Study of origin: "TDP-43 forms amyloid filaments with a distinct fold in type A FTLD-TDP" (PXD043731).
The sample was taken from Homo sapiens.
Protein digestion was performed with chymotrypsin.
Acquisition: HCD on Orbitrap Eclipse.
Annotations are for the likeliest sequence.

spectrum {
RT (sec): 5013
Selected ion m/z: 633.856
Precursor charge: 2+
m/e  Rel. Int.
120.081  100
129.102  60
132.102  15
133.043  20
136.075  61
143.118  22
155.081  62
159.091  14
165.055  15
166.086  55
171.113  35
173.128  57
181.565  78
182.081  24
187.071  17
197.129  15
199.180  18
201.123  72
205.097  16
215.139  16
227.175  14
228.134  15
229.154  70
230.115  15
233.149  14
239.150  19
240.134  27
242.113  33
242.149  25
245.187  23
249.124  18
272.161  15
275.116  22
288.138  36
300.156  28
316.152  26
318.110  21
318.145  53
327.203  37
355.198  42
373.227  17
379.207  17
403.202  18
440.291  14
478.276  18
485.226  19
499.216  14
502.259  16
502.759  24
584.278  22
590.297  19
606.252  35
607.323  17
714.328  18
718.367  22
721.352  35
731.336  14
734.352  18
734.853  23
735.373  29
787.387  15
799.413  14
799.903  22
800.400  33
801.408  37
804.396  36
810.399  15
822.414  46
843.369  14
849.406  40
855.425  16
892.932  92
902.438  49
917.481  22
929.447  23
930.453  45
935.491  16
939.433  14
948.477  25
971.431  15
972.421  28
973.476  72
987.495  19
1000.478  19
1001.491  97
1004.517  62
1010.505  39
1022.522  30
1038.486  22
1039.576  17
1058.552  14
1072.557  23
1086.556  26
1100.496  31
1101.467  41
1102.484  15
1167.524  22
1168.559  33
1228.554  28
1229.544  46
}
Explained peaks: 132.102 (y1), 245.187 (y2), 242.149 (b2), 379.207 (b3), 478.276 (b4), 607.323 (b5), 735.373 (b6), 822.414 (b7), 935.491 (b8), 1022.522 (b9), 227.175 (y2-H2O), 590.297 (b5-NH3), 804.396 (b7-H2O), 917.481 (b8-H2O), 1004.517 (b9-H2O), 502.759 (b9-H2O^2)
Possible identities: {"QIHVEQSISLL": "very likely, 90%"}
Mods: none
Chemical formula: C56H95N15O18
Theoretical neutral mass: 1265.6980 Da
Explained intensity: 14%
Backbone bonds with an ion: 9 of 10
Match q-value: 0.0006
Observed mass: 1265.697 Da
Cleavage: one end was not made by the enzyme
Order not fixed by the main ion series: Q1-I2